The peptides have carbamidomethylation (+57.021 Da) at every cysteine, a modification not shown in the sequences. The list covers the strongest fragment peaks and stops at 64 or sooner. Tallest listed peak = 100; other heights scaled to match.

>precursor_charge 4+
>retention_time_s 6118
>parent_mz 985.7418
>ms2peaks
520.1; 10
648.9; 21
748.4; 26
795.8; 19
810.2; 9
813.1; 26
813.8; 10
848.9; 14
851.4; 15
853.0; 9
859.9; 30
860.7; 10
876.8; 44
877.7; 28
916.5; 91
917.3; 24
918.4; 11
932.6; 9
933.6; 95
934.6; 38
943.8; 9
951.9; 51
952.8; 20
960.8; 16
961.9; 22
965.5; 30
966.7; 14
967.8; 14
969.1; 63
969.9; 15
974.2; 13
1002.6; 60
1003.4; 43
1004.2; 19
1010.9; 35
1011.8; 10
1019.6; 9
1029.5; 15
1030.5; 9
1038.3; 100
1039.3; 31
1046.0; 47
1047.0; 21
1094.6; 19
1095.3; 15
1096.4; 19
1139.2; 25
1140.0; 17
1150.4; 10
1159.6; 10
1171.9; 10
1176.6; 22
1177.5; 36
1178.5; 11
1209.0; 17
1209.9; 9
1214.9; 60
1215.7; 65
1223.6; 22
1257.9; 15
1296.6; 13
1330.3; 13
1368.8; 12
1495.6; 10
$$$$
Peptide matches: unidentified
Measured neutral mass: 3938.938 Da

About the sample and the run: Proteins were subjected to digestion with trypsin. Fragmentation type: CID. Fragment m/z values are accurate only to about 0.5.